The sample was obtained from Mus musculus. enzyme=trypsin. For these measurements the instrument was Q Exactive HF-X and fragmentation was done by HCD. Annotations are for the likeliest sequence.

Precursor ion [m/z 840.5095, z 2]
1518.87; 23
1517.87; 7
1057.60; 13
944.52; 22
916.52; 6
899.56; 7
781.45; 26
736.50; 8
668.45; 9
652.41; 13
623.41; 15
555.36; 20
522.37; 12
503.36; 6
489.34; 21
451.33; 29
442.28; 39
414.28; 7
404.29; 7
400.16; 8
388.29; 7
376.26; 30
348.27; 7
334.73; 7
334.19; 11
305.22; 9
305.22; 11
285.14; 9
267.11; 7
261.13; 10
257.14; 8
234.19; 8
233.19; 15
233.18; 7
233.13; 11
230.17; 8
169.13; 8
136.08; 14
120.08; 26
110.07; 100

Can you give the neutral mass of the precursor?
Subtract 1.00728 from the m/z and multiply the result by 2: 1679.004 Da.

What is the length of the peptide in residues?
It contains 9 residues.

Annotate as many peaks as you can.
y1 +K[TMTpro] at 451.33 | y2 +A at 522.37 | y3 +T at 623.41 | y4 +L at 736.50 | y5 +Y at 899.56 | b1 +[TMTpro]-A at 376.26 | b2 +L at 489.34 | b3 +Y at 652.41 | b4 +E at 781.45 | b5 +Y at 944.52 | b6 +L at 1057.60 | a1 at 348.27 | a5 at 916.52 | Y immonium at 136.08 | whole tag at 305.22

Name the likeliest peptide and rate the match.
[TMTpro]-ALYEYLTAK[TMTpro]
Certainty: 0.99

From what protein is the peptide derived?
Leucine-rich PPR motif-containing protein, mitochondrial (Lrpprc, Q6PB66), residues 1337 to 1345.

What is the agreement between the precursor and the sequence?
A theoretical m/z of 840.4968 puts the error at +15.1 ppm.

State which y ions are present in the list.
y1, y2, y3, y4 and y5.